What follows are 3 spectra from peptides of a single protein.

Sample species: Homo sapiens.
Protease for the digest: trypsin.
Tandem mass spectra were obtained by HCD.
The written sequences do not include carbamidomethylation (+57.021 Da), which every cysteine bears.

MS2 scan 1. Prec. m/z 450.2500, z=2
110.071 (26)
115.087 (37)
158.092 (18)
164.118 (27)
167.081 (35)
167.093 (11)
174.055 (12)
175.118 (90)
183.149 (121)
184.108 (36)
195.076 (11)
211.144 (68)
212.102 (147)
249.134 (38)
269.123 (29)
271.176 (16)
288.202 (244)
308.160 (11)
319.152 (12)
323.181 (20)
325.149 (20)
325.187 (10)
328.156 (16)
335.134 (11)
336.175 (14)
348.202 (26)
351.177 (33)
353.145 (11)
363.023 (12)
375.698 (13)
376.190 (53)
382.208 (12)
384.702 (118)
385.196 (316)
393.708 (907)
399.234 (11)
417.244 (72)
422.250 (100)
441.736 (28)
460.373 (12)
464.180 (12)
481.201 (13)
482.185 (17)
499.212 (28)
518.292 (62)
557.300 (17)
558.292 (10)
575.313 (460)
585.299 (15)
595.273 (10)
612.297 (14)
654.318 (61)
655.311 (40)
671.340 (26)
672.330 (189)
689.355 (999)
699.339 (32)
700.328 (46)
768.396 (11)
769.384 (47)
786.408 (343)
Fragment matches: y(1) +R = 175.118, y(2) +L = 288.202, y(3) +E = 417.244, y(4) +T = 518.292, y(5) +G = 575.313, y(6) +N = 689.355, y(7) +P = 786.408, y(7)++ = 393.708, b(2) +LP = 211.144, b(3) +N = 325.187, b(4) +G = 382.208, b(6) +TE = 612.297, y(1)-NH3 = 158.092, y(2)-NH3 = 271.176, y(3)-H2O = 399.234, y(5)-H2O = 557.300, y(5)-NH3 = 558.292, y(6)-H2O = 671.340, y(6)-NH3 = 672.330, y(6)-H2O++ = 336.175, y(7)-H2O = 768.396, y(7)-NH3 = 769.384, y(7)-H2O++ = 384.702, y(7)-NH3++ = 385.196, b(3)-NH3 = 308.160, b(6)-NH3 = 595.273, a(2) = 183.149, prec-NH3++ = 441.736, internal PN-CO = 184.108, internal PN = 212.102, internal PNG = 269.123, internal PNGTE = 499.212
Possible identities: {"LPNGTELR": "99%"}

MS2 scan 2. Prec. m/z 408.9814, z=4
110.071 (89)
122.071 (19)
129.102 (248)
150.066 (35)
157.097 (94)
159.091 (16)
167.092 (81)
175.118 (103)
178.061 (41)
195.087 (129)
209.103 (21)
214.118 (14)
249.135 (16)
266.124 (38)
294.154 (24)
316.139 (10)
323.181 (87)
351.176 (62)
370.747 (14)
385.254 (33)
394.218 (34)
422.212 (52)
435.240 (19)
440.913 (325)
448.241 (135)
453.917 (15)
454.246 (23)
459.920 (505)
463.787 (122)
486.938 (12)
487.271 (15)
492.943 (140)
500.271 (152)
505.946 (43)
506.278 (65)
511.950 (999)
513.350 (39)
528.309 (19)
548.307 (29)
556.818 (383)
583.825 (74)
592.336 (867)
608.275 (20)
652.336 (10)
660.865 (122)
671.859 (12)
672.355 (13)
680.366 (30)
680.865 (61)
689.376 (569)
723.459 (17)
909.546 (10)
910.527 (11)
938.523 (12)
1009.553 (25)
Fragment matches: y(1) +R = 175.118, y(3) +PL = 385.254, y(4) +K = 513.350, y(6)++ +AR = 370.747, y(7)++ +W = 463.787, y(8)++ +E = 528.309, y(9)++ +G = 556.818, y(10)++ +A = 592.336, y(11)++ +H = 660.865, y(11)+++ = 440.913, y(12)++ +G = 689.376, y(12)+++ = 459.920, y(13)+++ +V = 492.943, y(14)+++ +G = 511.950, b(2) +VG = 157.097, b(14)+++ = 486.938, y(6)-NH3 = 723.459, y(7)-NH3 = 909.546, y(9)-NH3++ = 548.307, y(10)-NH3++ = 583.825, y(12)-H2O++ = 680.366, y(12)-NH3++ = 680.865, a(2) = 129.102, internal GH-CO = 167.092, internal GH = 195.087, internal HA = 209.103, internal GVG = 214.118, internal GHA = 266.124, internal VGH = 294.154, internal GVGH = 351.176, Imm-H = 110.071, Imm-W = 159.091, b(14)+++ isotope = 487.271
Possible identities: {"VGVGHAGEWARKPLR": "99%"}

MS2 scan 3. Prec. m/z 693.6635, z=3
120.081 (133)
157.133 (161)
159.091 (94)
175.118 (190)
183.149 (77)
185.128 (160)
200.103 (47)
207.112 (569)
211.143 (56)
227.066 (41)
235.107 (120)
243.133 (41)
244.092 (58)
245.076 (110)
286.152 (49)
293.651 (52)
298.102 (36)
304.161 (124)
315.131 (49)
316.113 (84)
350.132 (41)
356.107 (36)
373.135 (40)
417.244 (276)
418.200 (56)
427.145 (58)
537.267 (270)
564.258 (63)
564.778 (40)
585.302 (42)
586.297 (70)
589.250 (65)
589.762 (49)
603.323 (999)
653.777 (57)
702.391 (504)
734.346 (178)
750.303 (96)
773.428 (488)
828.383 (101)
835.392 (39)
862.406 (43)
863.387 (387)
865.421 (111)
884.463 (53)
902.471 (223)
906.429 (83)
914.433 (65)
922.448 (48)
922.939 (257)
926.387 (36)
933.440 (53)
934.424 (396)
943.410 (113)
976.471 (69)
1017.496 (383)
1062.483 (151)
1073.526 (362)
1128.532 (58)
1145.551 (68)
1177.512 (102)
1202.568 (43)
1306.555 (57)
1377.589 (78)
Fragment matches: y(1) +R = 175.118, y(2) +E = 304.161, y(3) +L = 417.244, y(4) +W = 603.323, y(5) +V = 702.391, y(6) +A = 773.428, y(7) +E = 902.471, y(8) +D = 1017.496, y(9) +Q = 1145.551, y(14)++ = 865.421, y(15)++ +D = 922.939, b(2) +SF = 235.107, b(3) +D = 350.132, b(6) +Q[+0.9840]RD = 750.303, b(7) +L = 863.387, b(8) +A = 934.424, b(9) +Q = 1062.483, b(10) +D = 1177.512, b(11) +E = 1306.555, b(11)++ = 653.777, b(12) +A = 1377.589, y(2)-H2O = 286.152, y(4)-NH3 = 586.297, y(4)-NH3++ = 293.651, y(7)-H2O = 884.463, y(9)-NH3 = 1128.532, y(15)-NH3++ = 914.433, a(2) = 207.112, a(7) = 835.392, a(8) = 906.429, internal LA-CO = 157.133, internal LA = 185.128, internal AQ = 200.103, internal LE = 243.133, internal QD = 244.092, internal DQ[+0.9840] = 245.076, internal DEA-H2O = 298.102, internal AQD = 315.131, internal DEA = 316.113, internal QDE = 373.135, Imm-F = 120.081, Imm-W = 159.091
Possible identities: {"SFDQ[+0.9840]RDLAQDEAVWLER": "99%"}

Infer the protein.
DNA-3-methyladenine glycosylase (MPG, P29372).

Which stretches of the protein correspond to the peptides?
LPNGTELR (111-118), SFDQRDLAQDEAVWLER (230-246), VGVGHAGEWARKPLR (262-276).

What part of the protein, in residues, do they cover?
13% of the sequence (40 out of 298 residues).